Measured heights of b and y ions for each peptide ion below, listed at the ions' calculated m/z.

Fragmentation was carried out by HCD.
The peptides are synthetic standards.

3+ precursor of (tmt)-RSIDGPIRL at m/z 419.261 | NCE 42
132.102	40 "y_1"
193.639	440 "b_1²⁺"
237.155	300 "b_2²⁺"
249.674	90 "y_4²⁺"
278.184	20 "y_5²⁺"
288.203	190 "y_2"
293.697	60 "b_3²⁺"
351.211	999 "b_4²⁺"
379.722	959 "b_5²⁺"
386.271	40 "b_1"
401.287	110 "y_3"
428.248	230 "b_6²⁺"
473.303	80 "b_2"
484.790	50 "b_7²⁺"
498.340	70 "y_4"
555.361	290 "y_5"
586.387	20 "b_3"
670.388	60 "y_6"
701.414	30 "b_4"
758.436	50 "b_5"
783.472	20 "y_7"
870.504	10 "y_8"

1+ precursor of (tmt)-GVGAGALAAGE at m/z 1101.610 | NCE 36
148.060	10 "y_1"
205.082	30 "y_2"
276.119	10 "y_3"
287.192	290 "b_1"
347.156	10 "y_4"
386.260	300 "b_2"
443.282	320 "b_3"
514.319	320 "b_4"
571.340	589 "b_5"
642.377	999 "b_6"
755.461	599 "b_7"
826.498	400 "b_8"
897.536	120 "b_9"
954.557	30 "b_10"

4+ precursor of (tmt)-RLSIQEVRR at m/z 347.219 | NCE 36
166.114	30 "y_2²⁺"
175.119	999 "y_1"
193.639	220 "b_1²⁺"
215.648	759 "y_3²⁺"
250.181	40 "b_2²⁺"
280.169	40 "y_4²⁺"
293.697	410 "b_3²⁺"
331.220	40 "y_2"
344.198	200 "y_5²⁺"
350.239	140 "b_4²⁺"
386.271	50 "b_1"
400.741	70 "y_6²⁺"
414.269	340 "b_5²⁺"
430.288	50 "y_3"
444.257	250 "y_7²⁺"
478.790	140 "b_6²⁺"
500.799	130 "y_8²⁺"
559.331	40 "y_4"
586.387	130 "b_3"
687.390	50 "y_5"
699.471	80 "b_4"

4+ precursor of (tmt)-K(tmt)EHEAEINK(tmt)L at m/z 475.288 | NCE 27
132.102	70 "y_1"
328.196	140 "b_4³⁺"
351.875	190 "b_5³⁺"
358.747	20 "y_4²⁺"
394.894	549 "y_8³⁺"
427.268	120 "b_3²⁺"
432.583	140 "b_7³⁺"
470.598	180 "b_8³⁺"
489.360	220 "y_2"
491.790	110 "b_4²⁺"
527.308	80 "b_5²⁺"
589.684	140 "b_9³⁺"
591.838	999 "y_8²⁺"
603.403	340 "y_3"
648.372	140 "b_7²⁺"
716.487	60 "y_4"

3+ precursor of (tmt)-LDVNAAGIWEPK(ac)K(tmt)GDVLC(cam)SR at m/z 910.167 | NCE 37
175.119	280 "y_1"
262.151	120 "y_2"
343.254	300 "b_1"
422.182	100 "y_3"
458.281	999 "b_2"
535.266	110 "y_4"
557.350	260 "b_3"
582.324	40 "y_8²⁺"
634.334	699 "y_5"
667.377	20 "y_9²⁺"
671.393	360 "b_4"
715.903	490 "y_10²⁺"
742.430	340 "b_5"
749.361	40 "y_6"
780.424	60 "y_11²⁺"
806.383	160 "y_7"
813.467	230 "b_6"
870.488	599 "b_7"
873.464	90 "y_12²⁺"
958.517	20 "y_14²⁺"
983.572	330 "b_8"
1048.083	30 "b_15²⁺"
1163.640	30 "y_8"
1169.652	70 "b_9"
1277.691	60 "b_19²⁺"
1298.694	80 "b_10"
1430.799	140 "y_10"
1559.841	30 "y_11"

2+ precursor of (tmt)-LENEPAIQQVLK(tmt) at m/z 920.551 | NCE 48
343.254	939 "b_1"
376.276	729 "y_1"
472.297	999 "b_2"
489.360	380 "y_2"
586.340	729 "b_3"
588.428	170 "y_3"
715.382	689 "b_4"
716.487	50 "y_4"
812.435	290 "b_5"
844.545	40 "y_5"
883.472	390 "b_6"
957.629	20 "y_6"
996.556	90 "b_7"
1124.615	40 "b_8"
1252.673	10 "b_9"

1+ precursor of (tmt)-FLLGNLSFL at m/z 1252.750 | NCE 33
377.239	649 "b_1"
490.323	949 "b_2"
603.407	599 "b_3"
660.428	350 "b_4"
774.471	999 "b_5"
887.555	450 "b_6"
974.587	430 "b_7"
1121.656	100 "b_8"